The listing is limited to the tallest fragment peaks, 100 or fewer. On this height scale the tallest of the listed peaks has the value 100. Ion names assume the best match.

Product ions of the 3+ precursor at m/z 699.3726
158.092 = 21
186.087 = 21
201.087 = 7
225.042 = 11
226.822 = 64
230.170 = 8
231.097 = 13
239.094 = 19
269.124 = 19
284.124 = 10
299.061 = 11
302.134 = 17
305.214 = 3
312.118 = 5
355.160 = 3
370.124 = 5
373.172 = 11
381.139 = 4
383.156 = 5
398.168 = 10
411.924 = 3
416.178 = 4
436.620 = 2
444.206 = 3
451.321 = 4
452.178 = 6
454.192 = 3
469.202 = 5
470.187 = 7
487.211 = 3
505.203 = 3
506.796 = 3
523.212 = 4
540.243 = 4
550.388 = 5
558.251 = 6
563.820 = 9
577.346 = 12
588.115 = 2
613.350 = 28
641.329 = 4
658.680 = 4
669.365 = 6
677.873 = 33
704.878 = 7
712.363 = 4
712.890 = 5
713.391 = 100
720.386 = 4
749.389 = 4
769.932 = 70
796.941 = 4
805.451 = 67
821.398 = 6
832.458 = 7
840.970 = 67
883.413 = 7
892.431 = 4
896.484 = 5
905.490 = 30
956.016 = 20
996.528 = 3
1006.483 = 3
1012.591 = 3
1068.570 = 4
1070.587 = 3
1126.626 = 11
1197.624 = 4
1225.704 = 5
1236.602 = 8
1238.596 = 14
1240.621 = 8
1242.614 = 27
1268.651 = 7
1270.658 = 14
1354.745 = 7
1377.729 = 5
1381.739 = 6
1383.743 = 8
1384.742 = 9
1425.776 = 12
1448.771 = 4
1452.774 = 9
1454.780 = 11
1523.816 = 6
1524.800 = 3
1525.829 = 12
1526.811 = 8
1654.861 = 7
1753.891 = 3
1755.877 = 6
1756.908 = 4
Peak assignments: 158.092 = a2+, 186.087 = b2+, 201.087 = internal-EA, 231.097 = internal-TE, 269.124 = b3-H2O+, 284.124 = internal-ATE-H2O, 302.134 = internal-ATE, 305.214 = intact tag, 373.172 = internal-ATEA, 398.168 = b4-H2O+, 416.178 = b4+, 469.202 = b5-H2O+, 470.187 = b5-NH3+, 487.211 = b5+, 506.796 = y5++, 540.243 = b6-H2O+, 558.251 = b6+, 563.820 = y6++, 613.350 = y7++, 669.365 = y8-NH3++, 677.873 = y8++, 704.878 = y9-NH3++, 713.391 = y9++, 769.932 = y10++, 796.941 = y11-NH3++, 805.451 = y11++, 832.458 = y12-NH3++, 840.970 = y12++, 896.484 = y13-H2O++, 905.490 = y13++, 956.016 = y14++, 1012.591 = y5+, 1126.626 = y6+, 1225.704 = y7+, 1354.745 = y8+, 1425.776 = y9+
Putative peptide: NATEAALAEVNNQYK[TMTpro]R (confident)
Modified residues: a TMTpro tag on K15
Calculated mass: 2095.0983 Da
Error: -1.1 ppm
Explained intensity: 61%
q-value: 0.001
Protein: Probable lipoprotein (lemA, Q6MNN7)
Residues: 29-44
Precursor neutral mass: 2095.096 Da
Residues the ladder does not order: N1-A2, N12-R16

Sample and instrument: The proteins underwent trypsin digestion. Instrument = Orbitrap Fusion Lumos.